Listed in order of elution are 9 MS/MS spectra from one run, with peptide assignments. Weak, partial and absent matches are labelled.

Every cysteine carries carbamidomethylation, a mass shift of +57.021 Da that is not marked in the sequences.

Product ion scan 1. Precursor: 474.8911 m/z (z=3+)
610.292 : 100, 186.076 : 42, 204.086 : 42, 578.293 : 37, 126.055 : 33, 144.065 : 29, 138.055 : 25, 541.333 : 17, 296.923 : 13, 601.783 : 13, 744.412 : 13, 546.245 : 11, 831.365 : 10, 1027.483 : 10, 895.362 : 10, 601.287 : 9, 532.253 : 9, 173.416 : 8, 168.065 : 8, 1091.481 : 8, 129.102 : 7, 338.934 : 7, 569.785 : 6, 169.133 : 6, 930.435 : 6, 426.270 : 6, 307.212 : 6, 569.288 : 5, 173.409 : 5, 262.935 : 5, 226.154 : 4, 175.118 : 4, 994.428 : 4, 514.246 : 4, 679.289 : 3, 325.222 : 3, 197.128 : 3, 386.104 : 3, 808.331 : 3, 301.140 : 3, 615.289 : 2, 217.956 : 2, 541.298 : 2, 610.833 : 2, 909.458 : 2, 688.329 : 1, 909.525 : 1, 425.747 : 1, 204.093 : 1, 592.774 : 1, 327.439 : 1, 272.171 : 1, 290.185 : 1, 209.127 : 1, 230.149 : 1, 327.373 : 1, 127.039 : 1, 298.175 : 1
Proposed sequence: KPVS[+203.0794]EM[+15.9949]PMER - 0.90
PTMs: O-linked sugar of composition HexNAc1 on S4 and oxidation on M6
Protein match: Ephrin-B3 (EFNB3, Q15768)
Precursor neutral mass: 1421.651 Da
Order not fixed by the main ion series: P7-E9
Marked peaks:
138.06	HexNAc fragment oxonium
144.07	HexNAc fragment oxonium
168.07	HexNAc-2H2O oxonium
169.13	internal PV-CO
175.12	y1
186.08	HexNAc-H2O oxonium
197.13	internal PV
204.09	HexNAc oxonium
209.13	b2-NH3
226.15	b2
307.21	b3-H2O
325.22	b3
514.25	y4-H2O
532.25	y4
541.30	b5
546.25	y9²⁺
610.29	Y0²⁺
615.29	y5-CH4SO
679.29	y5
688.33	b6
808.33	y6
831.37	y7-CH4SO
895.36	y7
930.44	y8-CH4SO
994.43	y8
1027.48	y9-CH4SO
1091.48	y9

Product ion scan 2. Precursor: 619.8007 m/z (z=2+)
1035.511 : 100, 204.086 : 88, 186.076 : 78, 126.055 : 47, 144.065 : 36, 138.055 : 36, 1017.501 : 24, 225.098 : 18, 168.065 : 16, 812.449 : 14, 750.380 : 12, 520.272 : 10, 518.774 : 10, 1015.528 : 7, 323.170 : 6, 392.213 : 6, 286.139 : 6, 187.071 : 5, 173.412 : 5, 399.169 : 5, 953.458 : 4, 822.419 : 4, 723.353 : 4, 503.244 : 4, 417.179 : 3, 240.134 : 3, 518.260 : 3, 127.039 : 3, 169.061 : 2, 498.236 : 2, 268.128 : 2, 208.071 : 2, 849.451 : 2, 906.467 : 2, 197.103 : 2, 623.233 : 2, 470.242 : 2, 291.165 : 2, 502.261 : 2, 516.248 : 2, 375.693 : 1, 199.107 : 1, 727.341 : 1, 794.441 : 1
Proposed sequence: EGVMVQTSGK and O-linked sugar of composition HexNAc1 (+203.079 Da), position not fixed by the fragments - 0.90
Precursor neutral mass: 1237.587 Da
Marked peaks:
138.06	HexNAc fragment oxonium
144.07	HexNAc fragment oxonium
168.07	HexNAc-2H2O oxonium
169.06	b2-H2O
186.08	HexNAc-H2O oxonium
187.07	b2
204.09	HexNAc oxonium
268.13	b3-H2O
286.14	b3
291.17	y3
375.69	y7²⁺
392.21	y4
399.17	b4-H2O
417.18	b4
498.24	b5-H2O
502.26	y5-H2O
503.24	y5-NH3
516.25	b5
518.26	Y0²⁺
520.27	y5
727.34	b7-H2O
750.38	y7
849.45	y8
906.47	y9
1035.51	Y0

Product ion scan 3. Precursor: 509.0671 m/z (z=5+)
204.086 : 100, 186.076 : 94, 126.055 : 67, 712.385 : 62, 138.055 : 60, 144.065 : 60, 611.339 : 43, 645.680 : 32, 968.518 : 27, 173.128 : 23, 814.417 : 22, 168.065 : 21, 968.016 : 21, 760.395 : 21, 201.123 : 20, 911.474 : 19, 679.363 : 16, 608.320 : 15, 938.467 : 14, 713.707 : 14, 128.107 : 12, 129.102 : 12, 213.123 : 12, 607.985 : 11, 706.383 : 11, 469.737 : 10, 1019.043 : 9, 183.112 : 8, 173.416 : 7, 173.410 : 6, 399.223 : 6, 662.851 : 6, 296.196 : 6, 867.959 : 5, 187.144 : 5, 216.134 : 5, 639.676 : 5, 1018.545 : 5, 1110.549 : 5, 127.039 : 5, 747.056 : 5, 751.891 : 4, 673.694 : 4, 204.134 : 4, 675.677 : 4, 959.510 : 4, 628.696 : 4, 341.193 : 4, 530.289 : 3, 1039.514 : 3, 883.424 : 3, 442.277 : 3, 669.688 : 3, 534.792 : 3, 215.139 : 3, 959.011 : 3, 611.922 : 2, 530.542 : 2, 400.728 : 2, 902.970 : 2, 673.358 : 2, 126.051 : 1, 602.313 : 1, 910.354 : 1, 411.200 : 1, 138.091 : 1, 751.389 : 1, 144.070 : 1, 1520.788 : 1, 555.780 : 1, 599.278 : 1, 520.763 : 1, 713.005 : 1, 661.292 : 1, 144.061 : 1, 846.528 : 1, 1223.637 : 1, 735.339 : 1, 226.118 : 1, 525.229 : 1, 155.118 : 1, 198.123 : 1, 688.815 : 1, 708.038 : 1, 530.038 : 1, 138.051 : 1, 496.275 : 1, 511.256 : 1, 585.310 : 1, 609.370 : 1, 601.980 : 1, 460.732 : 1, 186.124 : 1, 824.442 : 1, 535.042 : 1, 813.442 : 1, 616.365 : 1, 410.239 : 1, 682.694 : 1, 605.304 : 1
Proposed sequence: VTLSSKPQALATPNKEEHGK + O-linked sugar of composition HexNAc2 (+406.159 Da) (site open) - 0.90
Precursor neutral mass: 2540.299 Da
Marked peaks:
129.10	y1-H2O
138.06	HexNAc fragment oxonium
144.07	HexNAc fragment oxonium
168.07	HexNAc-2H2O oxonium
173.13	a2
183.11	b2-H2O
186.08	HexNAc-H2O oxonium
186.12	y2-H2O
187.14	internal TL-CO
198.12	internal PQ-CO
201.12	b2
204.09	HexNAc oxonium
204.13	y2
215.14	internal TL
216.13	internal SK
226.12	internal PQ
296.20	b3-H2O
341.19	y3
410.24	internal PQAL
460.73	y8-H2O²⁺
469.74	y8²⁺
511.26	y9-H2O²⁺
555.78	y10²⁺
585.31	Y1⁴⁺
599.28	y5
607.99	y17³⁺
608.32	y17³⁺ isotope
616.37	b6
645.68	y18³⁺
679.36	y19³⁺
712.39	Y0³⁺
735.34	internal PNKEEH
751.39	y14-H2O²⁺
760.40	y14²⁺
824.44	y15²⁺
867.96	y16²⁺
902.97	y17-NH3²⁺
911.47	y17²⁺
938.47	y8
959.01	y18-H2O²⁺
959.51	y18-NH3²⁺
968.02	y18²⁺
968.52	y18²⁺ isotope
1018.55	y19²⁺
1019.04	y19²⁺ isotope
1039.51	y9
1110.55	y10
1223.64	y11

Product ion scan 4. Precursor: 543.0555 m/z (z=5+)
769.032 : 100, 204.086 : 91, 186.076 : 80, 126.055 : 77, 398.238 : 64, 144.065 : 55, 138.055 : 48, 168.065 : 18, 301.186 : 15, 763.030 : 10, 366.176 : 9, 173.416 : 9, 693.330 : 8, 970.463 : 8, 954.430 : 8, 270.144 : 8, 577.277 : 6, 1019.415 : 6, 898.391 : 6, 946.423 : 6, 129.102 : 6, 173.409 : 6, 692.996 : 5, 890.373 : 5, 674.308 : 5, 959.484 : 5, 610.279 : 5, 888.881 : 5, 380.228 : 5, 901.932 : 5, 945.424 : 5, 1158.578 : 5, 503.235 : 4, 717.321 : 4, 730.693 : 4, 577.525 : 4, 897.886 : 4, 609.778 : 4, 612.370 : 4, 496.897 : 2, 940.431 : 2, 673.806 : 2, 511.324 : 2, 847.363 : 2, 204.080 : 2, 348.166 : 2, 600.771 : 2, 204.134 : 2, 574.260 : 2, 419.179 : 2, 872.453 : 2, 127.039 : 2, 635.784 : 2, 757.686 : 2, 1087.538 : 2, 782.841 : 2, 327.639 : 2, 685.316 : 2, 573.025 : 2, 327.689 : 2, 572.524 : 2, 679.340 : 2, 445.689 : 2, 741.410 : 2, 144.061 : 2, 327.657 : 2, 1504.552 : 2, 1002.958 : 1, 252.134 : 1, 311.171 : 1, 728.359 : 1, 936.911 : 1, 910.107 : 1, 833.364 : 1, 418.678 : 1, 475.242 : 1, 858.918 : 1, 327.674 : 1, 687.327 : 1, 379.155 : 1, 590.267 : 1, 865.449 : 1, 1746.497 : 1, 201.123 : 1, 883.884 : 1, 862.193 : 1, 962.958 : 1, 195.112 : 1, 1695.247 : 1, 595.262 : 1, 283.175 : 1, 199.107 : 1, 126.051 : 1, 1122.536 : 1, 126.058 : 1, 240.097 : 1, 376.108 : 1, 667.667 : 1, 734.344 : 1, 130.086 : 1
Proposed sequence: DLHHSNGEEKAQSMETLPPGK with O-linked sugar of composition HexNAc2 (+406.159 Da); the site is not settled - 0.90
Precursor neutral mass: 2710.241 Da
Marked peaks:
129.10	y1-H2O
130.09	y1-NH3
138.06	HexNAc fragment oxonium
144.07	HexNAc fragment oxonium
168.07	HexNAc-2H2O oxonium
186.08	HexNAc-H2O oxonium
195.11	internal PP
201.12	a2
204.09	HexNAc oxonium
204.13	y2
252.13	internal PPG
283.18	y3-H2O
301.19	y3
348.17	b3-H2O
366.18	b3
380.23	y4-H2O
398.24	y4
445.69	b8²⁺
475.24	a4
503.24	b4
511.32	y5
574.26	b10²⁺
590.27	b5
600.77	b11-H2O²⁺
609.78	b11²⁺
610.28	b11²⁺ isotope
612.37	y6
673.81	b12²⁺
693.00	y19³⁺
693.33	y19³⁺ isotope
717.32	b13²⁺
730.69	y20³⁺
741.41	y7
769.03	Y0³⁺
782.84	b14²⁺
847.36	b15²⁺
872.45	y8
888.88	b16-H2O²⁺
890.37	b8
897.89	b16²⁺
898.39	b16²⁺ isotope
901.93	y17²⁺
945.42	b17-H2O²⁺
954.43	b17²⁺
959.48	y9
970.46	y18²⁺
1002.96	b18²⁺
1019.42	b9
1087.54	y10
1158.58	y11

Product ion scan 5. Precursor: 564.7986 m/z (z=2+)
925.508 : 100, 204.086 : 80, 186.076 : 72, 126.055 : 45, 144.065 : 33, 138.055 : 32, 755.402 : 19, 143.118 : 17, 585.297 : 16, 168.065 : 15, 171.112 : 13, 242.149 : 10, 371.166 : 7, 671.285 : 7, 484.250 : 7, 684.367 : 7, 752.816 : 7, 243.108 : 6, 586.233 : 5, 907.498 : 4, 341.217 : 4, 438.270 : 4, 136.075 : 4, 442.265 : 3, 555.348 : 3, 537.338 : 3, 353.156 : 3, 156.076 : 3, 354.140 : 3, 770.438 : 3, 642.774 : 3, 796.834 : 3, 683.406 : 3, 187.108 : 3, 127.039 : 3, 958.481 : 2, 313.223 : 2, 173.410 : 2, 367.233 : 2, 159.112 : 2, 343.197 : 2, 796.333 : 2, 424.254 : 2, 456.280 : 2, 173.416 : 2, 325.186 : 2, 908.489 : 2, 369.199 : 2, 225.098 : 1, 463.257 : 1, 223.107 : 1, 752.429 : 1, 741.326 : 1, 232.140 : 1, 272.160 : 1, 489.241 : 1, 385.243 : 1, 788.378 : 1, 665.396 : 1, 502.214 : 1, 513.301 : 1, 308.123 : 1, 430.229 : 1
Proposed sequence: AVAVTLQSH + O-linked sugar of composition HexNAc1 (+203.079 Da) (site open) - 0.90
Precursor neutral mass: 1127.583 Da
Marked peaks:
138.06	HexNAc fragment oxonium
143.12	a2
144.07	HexNAc fragment oxonium
156.08	y1
168.07	HexNAc-2H2O oxonium
171.11	b2
186.08	HexNAc-H2O oxonium
204.09	HexNAc oxonium
225.10	y2-H2O
242.15	b3
243.11	y2
272.16	internal AVT
313.22	a4
325.19	internal TLQ-H2O
341.22	b4
343.20	internal TLQ
353.16	y3-H2O
354.14	y3-NH3
369.20	y7-H2O²⁺
371.17	y3
385.24	internal AVTL
424.25	b5-H2O
430.23	internal TLQS
442.27	b5
463.26	Y0²⁺
484.25	y4
537.34	b6-H2O
555.35	b6
585.30	y5
665.40	b7-H2O
683.41	b7
684.37	y6
752.43	b8-H2O
755.40	y7
770.44	b8
925.51	Y0

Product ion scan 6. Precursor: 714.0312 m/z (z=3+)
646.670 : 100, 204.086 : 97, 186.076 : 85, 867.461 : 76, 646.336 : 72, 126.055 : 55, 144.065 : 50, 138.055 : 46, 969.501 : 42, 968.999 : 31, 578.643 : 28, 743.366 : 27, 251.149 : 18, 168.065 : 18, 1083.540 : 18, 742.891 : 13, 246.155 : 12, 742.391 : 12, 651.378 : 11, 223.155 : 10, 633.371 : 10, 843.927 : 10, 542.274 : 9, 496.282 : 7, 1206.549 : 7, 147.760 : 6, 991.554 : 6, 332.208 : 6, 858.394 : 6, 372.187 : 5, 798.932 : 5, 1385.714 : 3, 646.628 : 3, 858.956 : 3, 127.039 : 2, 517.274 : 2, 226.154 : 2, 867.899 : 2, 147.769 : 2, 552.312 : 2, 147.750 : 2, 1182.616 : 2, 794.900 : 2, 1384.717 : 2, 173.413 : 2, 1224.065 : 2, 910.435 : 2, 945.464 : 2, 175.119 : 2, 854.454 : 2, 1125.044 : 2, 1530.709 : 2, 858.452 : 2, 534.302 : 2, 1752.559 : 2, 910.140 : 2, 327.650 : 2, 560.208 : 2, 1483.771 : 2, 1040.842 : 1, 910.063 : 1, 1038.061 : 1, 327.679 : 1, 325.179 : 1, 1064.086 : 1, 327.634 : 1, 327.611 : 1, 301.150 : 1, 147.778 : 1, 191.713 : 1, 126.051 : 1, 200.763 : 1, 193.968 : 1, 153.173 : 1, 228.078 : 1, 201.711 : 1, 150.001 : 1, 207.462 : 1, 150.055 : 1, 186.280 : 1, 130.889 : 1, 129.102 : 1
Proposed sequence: HLVTTVPKDPEAAEAR + O-linked sugar of composition HexNAc2 (+406.159 Da) (site open) - 0.90
Precursor neutral mass: 2139.072 Da
Marked peaks:
138.06	HexNAc fragment oxonium
144.07	HexNAc fragment oxonium
168.07	HexNAc-2H2O oxonium
175.12	y1
186.08	HexNAc-H2O oxonium
204.09	HexNAc oxonium
223.16	a2
226.15	internal PK
246.16	y2
251.15	b2
332.21	b3-H2O
372.19	y7²⁺
496.28	b9²⁺
517.27	y5
534.30	b5-H2O
542.27	y10²⁺
552.31	b5
578.64	Y0³⁺
633.37	b6-H2O
646.34	Y1³⁺
646.67	Y1³⁺ isotope
651.38	b6
742.39	y14²⁺
742.89	y14²⁺ isotope
743.37	y7
798.93	y15²⁺
858.39	y8
867.46	Y0²⁺
969.00	Y1²⁺
969.50	Y1²⁺ isotope
991.55	b9
1083.54	y10
1182.62	y11
1483.77	y14

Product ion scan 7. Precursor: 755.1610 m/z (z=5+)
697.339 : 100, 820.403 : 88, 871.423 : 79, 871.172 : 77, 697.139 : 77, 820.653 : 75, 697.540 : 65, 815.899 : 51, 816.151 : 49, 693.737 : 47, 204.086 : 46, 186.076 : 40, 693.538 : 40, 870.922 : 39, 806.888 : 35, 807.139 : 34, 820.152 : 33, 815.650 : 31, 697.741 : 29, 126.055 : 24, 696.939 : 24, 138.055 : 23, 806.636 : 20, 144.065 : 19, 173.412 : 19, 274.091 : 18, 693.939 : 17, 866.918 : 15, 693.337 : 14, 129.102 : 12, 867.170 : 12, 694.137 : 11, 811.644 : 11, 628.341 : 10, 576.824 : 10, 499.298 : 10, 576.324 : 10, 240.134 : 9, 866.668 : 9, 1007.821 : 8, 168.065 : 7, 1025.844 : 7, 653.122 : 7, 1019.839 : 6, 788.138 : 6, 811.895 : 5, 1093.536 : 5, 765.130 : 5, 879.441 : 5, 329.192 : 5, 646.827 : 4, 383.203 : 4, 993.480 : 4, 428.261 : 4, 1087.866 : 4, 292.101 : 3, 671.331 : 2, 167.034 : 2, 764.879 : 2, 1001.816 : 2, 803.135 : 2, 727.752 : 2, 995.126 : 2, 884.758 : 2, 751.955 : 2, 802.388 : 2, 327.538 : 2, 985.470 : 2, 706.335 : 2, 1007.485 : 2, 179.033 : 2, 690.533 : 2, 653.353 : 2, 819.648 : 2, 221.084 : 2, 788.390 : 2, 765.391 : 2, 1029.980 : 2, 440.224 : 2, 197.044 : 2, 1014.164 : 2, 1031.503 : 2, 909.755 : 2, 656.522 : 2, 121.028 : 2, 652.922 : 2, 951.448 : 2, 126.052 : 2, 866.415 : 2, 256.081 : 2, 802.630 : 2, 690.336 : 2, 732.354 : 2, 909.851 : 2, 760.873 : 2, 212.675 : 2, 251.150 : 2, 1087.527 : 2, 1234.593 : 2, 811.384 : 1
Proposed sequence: none found
Precursor neutral mass: 3770.769 Da

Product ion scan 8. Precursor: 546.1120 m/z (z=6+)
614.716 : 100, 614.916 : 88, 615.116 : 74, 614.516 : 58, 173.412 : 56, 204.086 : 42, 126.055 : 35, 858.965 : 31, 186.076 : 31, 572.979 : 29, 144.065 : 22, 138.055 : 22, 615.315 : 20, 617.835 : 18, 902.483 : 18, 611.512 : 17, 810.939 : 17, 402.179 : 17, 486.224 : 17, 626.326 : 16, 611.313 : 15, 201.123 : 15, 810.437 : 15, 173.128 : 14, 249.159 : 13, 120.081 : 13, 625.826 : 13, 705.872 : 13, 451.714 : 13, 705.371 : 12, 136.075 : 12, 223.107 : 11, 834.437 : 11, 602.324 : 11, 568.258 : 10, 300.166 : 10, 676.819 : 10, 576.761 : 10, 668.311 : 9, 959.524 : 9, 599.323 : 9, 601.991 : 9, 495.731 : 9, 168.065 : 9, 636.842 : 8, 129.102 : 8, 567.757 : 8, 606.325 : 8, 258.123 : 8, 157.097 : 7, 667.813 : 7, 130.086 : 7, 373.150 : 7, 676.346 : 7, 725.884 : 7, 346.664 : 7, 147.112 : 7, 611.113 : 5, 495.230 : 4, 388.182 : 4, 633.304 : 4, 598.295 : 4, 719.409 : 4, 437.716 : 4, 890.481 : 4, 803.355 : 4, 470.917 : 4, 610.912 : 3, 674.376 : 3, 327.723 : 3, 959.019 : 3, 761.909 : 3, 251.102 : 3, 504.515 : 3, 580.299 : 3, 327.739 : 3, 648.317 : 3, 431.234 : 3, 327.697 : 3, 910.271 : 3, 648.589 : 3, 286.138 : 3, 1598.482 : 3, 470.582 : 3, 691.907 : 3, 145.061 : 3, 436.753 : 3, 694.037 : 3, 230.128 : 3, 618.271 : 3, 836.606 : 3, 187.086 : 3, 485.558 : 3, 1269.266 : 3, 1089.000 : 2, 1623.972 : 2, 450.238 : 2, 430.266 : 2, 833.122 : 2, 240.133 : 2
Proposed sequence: SGQAHHGQVSYISPPIHLDSELERPSVK with O-linked sugar of composition HexNAc1 (+203.079 Da); the site is not settled - 0.90
Precursor neutral mass: 3270.628 Da
Marked peaks:
129.10	y1-H2O
130.09	y1-NH3
136.08	immonium Y
138.06	HexNAc fragment oxonium
144.07	HexNAc fragment oxonium
145.06	b2
147.11	y1
168.07	HexNAc-2H2O oxonium
186.08	HexNAc-H2O oxonium
204.09	HexNAc oxonium
402.18	b8²⁺
430.27	y4
451.71	b9²⁺
470.58	y12³⁺
470.92	y12³⁺ isotope
486.22	b10-H2O²⁺
495.23	b10²⁺
567.76	b11-H2O²⁺
568.26	b11-H2O²⁺ isotope
572.98	y15³⁺
576.76	b11²⁺
580.30	y10²⁺
601.99	y16³⁺
602.32	y16³⁺ isotope
614.52	Y0⁵⁺
614.72	Y0⁵⁺ isotope
614.92	Y0⁵⁺ 2nd isotope
615.12	Y0⁵⁺ 3rd isotope
618.27	b6
633.30	b12²⁺
636.84	y11²⁺
667.81	b13-H2O²⁺
668.31	b13-NH3²⁺
676.82	b13²⁺
694.04	y18³⁺
705.37	y12²⁺
705.87	y12²⁺ isotope
761.91	y13²⁺
803.36	b8
810.44	y14²⁺
810.94	y14²⁺ isotope
858.97	y15²⁺
902.48	y16²⁺
959.02	y17²⁺

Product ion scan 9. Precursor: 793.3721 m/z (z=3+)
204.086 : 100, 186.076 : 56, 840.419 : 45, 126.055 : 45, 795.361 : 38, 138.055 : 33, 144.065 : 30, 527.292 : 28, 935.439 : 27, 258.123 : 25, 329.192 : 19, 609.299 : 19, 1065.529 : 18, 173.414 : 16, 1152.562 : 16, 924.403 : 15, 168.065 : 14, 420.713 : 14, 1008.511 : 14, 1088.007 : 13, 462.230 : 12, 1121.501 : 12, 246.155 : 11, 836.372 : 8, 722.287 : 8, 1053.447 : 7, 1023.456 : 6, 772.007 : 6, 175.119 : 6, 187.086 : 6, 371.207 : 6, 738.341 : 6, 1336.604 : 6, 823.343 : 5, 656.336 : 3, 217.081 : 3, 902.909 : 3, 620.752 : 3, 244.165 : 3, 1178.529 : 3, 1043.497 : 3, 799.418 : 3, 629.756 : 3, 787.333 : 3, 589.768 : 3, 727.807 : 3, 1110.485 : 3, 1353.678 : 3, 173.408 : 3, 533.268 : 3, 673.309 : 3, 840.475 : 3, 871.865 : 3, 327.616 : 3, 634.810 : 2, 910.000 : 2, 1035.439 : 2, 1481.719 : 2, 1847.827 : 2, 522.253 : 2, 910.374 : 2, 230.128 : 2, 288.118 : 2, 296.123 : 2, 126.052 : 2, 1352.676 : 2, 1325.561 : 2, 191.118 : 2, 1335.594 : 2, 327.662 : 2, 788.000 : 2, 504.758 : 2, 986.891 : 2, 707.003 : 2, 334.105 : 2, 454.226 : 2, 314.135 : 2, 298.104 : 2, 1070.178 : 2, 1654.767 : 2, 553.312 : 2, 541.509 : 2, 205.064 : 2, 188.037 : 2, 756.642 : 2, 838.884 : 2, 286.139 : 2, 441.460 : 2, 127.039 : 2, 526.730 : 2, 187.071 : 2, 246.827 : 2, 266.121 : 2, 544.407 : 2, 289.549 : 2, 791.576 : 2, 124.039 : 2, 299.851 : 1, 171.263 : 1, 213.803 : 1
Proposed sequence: AWIYCESLSGPAPSEPTPGR with O-linked sugar of composition HexNAc1 (+203.079 Da) (unlocalised) - 0.90
Precursor neutral mass: 2377.094 Da
Marked peaks:
138.06	HexNAc fragment oxonium
144.07	HexNAc fragment oxonium
168.07	HexNAc-2H2O oxonium
175.12	y1
186.08	HexNAc-H2O oxonium
204.09	HexNAc oxonium
217.08	internal ES
230.13	a2
258.12	b2
296.12	internal PSE-H2O
314.14	internal PSE
329.19	y3
371.21	b3
420.71	y8²⁺
504.76	y10²⁺
527.29	y5
533.27	y11²⁺
656.34	y6
823.34	b6
840.42	y8
902.91	y17²⁺
910.37	b7
1008.51	y10
1023.46	b8
1065.53	y11
1088.01	Y0²⁺
1110.49	b9
1152.56	y12
1335.59	b12
1352.68	y14
1353.68	y14 isotope
1481.72	y15

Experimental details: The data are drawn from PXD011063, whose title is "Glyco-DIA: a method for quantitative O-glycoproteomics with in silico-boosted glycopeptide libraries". Origin (species): Homo sapiens. Method development for quantitative O-glycoproteomics using data-independent acquisition with a spectral library of core1 O-glycopeptides built from cell lines and human serum. Sample details: material: cells; extract: tryptic digest, VVA lectin enrichment (Tn glycopeptides). The peptides result from digestion with trypsin. Fragmentation was carried out by HCD, with Orbitrap Fusion as the instrument.